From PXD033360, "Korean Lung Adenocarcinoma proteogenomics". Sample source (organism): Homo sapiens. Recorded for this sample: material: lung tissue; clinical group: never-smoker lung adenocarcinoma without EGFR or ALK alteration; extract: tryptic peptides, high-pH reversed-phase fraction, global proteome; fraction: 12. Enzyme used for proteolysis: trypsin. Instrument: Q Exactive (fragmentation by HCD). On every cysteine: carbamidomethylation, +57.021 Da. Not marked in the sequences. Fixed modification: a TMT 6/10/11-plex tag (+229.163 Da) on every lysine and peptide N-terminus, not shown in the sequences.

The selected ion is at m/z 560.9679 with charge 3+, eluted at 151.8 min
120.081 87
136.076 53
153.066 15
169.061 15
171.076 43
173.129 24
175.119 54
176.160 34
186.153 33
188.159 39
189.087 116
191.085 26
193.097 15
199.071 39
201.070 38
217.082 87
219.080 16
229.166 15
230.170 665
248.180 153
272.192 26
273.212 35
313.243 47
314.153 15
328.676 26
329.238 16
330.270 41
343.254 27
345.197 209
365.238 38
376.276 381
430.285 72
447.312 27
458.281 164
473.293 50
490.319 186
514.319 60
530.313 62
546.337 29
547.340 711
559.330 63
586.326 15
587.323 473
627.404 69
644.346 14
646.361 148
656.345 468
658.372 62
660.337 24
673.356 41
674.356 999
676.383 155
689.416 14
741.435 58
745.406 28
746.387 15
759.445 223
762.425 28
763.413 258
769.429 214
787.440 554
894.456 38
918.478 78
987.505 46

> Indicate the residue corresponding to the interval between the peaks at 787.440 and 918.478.
The spacing comes out at 131.038. That corresponds to methionine (M), residue mass 131.040.

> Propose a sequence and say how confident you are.
DIESLMSEGNK
Certainty: 99%

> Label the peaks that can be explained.
int(ES-CO) 189.087; int(MS-CO) 191.085; int(ES-H2O) 199.071; int(MS-H2O) 201.070; int(ES) 217.082; int(MS) 219.080; whole tag 230.170; b1 345.197; y1 376.276; a2 430.285; b2 458.281; y2-NH3 473.293; y2 490.319; y3-NH3 530.313; y3 547.340; a3 559.330; b3 587.323; a4 646.361; b4-H2O 656.345; y4-H2O 658.372; y10-NH3++ 660.337; b4 674.356; y4 676.383; y5-H2O 745.406; y5-NH3 746.387; a5 759.445; y5 763.413; b5-H2O 769.429; b5 787.440; y6 894.456; b6 918.478; b7-H2O 987.505

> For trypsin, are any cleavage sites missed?
None were missed.

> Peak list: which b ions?
b1, b2, b3, b4, b5 and b6.